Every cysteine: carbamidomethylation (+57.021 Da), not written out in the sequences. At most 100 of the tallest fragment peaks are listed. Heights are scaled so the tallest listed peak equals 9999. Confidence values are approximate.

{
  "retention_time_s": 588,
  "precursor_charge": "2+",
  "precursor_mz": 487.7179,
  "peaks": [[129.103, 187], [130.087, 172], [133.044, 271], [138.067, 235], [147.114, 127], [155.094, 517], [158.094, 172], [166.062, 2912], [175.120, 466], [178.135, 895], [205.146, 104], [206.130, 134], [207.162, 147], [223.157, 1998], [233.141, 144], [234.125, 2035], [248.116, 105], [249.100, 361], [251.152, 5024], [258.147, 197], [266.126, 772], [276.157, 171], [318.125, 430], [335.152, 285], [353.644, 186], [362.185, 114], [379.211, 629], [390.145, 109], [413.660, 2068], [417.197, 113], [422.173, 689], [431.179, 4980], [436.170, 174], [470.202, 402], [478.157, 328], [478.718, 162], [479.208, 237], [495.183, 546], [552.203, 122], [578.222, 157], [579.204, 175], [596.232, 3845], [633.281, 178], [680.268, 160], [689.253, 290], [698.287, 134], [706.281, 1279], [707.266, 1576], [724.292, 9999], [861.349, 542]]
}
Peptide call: LHQTCCR
Confidence: 99%
Calculated monoisotopic mass: 973.4222 Da | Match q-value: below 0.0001 | Observed mass: 973.421 Da
Fragment matches:
133.044: imm. C(cam)
158.094: y1-NH3
175.120: y1
223.157: a2
233.141: b2-H2O
251.152: b2
266.126: int. HQ
318.125: y2-NH3
335.152: y2
353.644: y5-H2O++
362.185: b3-NH3
379.211: b3
390.145: int. QTC
422.173: y6-H2O++
431.179: y6++
478.157: y3-NH3
478.718: p-H2O++
479.208: p-NH3++
495.183: y3
578.222: y4-H2O
579.204: y4-NH3
596.232: y4
706.281: y5-H2O
707.266: y5-NH3
724.292: y5
861.349: y6

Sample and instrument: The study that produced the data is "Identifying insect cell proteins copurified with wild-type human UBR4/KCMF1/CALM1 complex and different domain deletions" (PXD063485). The biological material was derived from Trichoplusia ni. Sample conditions: strain: High Five cells; material: purified recombinant human UBR4/KCMF1/CALM1 complex with copurified insect proteins; extract: HisTrap affinity and size-exclusion purification. The protein sample was treated with trypsin for digestion. Data were collected with HCD fragmentation on Orbitrap Exploris 480.